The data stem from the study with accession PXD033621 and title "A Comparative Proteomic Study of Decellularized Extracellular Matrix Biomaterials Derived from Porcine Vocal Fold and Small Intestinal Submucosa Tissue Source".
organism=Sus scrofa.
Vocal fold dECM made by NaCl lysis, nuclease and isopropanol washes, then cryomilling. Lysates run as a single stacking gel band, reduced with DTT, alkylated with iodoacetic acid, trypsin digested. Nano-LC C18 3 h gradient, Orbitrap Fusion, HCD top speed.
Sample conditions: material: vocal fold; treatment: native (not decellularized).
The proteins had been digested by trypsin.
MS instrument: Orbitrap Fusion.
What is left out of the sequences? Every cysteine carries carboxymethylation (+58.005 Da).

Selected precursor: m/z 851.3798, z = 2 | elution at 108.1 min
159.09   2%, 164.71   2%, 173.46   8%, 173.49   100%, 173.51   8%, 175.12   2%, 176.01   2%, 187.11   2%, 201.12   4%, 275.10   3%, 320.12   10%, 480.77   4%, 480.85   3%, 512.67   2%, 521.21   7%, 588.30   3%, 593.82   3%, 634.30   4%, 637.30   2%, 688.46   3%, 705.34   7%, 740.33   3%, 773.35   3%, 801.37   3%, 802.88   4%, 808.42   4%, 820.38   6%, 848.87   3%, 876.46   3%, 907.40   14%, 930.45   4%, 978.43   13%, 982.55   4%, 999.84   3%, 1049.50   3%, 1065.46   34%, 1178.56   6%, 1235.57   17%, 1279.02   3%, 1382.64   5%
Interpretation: DGFFGLSASDALGCQR - very strong, 99%
Mods: only the fixed ones
Precursor mass error: -0.8 ppm
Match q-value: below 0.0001
Measured neutral mass: 1700.745 Da
Assignments:
159.09   2% "n/a", 164.71   2% "n/a", 173.46   8% "n/a", 173.49   100% "n/a", 173.51   8% "n/a", 175.12   2% "y_1", 176.01   2% "n/a", 187.11   2% "n/a", 201.12   4% "internal LS", 275.10   3% "n/a", 320.12   10% "b_3", 480.77   4% "n/a", 480.85   3% "n/a", 512.67   2% "n/a", 521.21   7% "y_4", 588.30   3% "n/a", 593.82   3% "n/a", 634.30   4% "y_5", 637.30   2% "b_6", 688.46   3% "n/a", 705.34   7% "y_6", 740.33   3% "n/a", 773.35   3% "n/a", 801.37   3% "n/a", 802.88   4% "n/a", 808.42   4% "n/a", 820.38   6% "n/a", 848.87   3% "n/a", 876.46   3% "n/a", 907.40   14% "y_8", 930.45   4% "n/a", 978.43   13% "y_9", 982.55   4% "n/a", 999.84   3% "n/a", 1049.50   3% "n/a", 1065.46   34% "y_10", 1178.56   6% "y_11", 1235.57   17% "y_12", 1279.02   3% "n/a", 1382.64   5% "y_13"